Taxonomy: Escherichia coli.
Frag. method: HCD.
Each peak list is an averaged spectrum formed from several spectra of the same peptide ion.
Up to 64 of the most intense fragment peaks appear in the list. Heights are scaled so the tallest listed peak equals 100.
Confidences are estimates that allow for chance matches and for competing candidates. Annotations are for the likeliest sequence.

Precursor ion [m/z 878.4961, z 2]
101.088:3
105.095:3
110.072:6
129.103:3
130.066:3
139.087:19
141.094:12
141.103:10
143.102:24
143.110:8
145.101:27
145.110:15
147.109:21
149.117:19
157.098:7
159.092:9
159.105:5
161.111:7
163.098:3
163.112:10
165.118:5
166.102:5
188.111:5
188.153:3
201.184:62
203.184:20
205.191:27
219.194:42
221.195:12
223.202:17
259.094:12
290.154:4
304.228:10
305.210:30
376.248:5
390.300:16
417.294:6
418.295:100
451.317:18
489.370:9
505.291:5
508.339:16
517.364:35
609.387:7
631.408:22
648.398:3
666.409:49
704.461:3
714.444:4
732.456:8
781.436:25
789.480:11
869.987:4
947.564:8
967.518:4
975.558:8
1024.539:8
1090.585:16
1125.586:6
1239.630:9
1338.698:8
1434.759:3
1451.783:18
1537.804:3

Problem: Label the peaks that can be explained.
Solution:
418.30  b1
666.41  y4
517.36  b2
305.21  whole tag
781.44  y5
631.41  b3
451.32  y1
1090.59  b7
508.34  y2
390.30  a1
789.48  b5
1239.63  y9
489.37  a2
159.09  imm(W)
975.56  b6
1338.70  y10
732.46  b4
1024.54  y7
947.56  a6
609.39  y3
1125.59  y8
967.52  y6
869.99  p-17^2+
714.44  b4-18
704.46  a4
648.40  y4-18

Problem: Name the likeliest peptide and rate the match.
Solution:
- (itraq8)-LVNTGWN(deam)GTGK(itraq8) (very strong, 99%)

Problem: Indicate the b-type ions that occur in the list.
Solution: b1, b2, b3, b4, b5, b6 and b7.